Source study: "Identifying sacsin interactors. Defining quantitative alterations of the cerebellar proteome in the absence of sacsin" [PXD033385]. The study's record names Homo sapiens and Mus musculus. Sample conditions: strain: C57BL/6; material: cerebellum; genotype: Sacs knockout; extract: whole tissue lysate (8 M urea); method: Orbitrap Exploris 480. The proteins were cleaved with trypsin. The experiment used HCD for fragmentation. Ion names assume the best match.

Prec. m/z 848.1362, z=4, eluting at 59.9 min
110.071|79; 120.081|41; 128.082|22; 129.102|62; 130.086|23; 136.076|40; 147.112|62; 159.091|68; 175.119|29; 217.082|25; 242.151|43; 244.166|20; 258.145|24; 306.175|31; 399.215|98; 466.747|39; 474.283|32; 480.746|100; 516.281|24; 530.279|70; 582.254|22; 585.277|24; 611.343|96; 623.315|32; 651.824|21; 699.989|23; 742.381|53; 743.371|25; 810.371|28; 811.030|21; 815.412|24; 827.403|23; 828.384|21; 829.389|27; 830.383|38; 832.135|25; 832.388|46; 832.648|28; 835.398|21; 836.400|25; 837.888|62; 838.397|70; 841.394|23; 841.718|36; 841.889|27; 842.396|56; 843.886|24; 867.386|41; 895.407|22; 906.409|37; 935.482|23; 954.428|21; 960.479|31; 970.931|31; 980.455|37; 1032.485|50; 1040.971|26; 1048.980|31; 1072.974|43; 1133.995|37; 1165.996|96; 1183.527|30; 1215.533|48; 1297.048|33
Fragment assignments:
147.112,y1 +K
906.409,y8
841.889,y15^2
970.931,y17^2 +EE
1072.974,y19^2 +GM(+15.99)
1165.996,y21^2 +GE
1215.533,y22^2 +V
1297.048,y23^2 +Y
474.283,b4
611.343,b5 +H
306.175,b5^2
399.215,b6^2 +W
960.479,b7 +Y
480.746,b7^2
530.279,b8^2 +V
623.315,b10^2 +GE
651.824,b11^2 +G
129.102,y1-18
130.086,y1-17
258.145,y2-18
1133.995,y21-64^2
1183.527,y22-64^2
832.135,parent-64^4
843.886,parent-17^4
217.082,int(SE)
110.071,H immonium
120.081,F immonium
136.076,Y immonium
159.091,W immonium
832.388,parent-64^4+i
Match: RAFVHWYVGEGM(+15.99)EEGEFSEAREDMAALEK
Reliability: 90%
PTMs: oxidation on M12; Formula: C148H217N39O49S2; Precursor mass error: +0.8 ppm; Share of listed intensity explained: 57%; Backbone bonds with an ion: 11 of 28; Precursor neutral mass: 3388.516 Da; Residues whose order the peaks leave open: R1-V4, G9-E10, G15-R21, E22-E28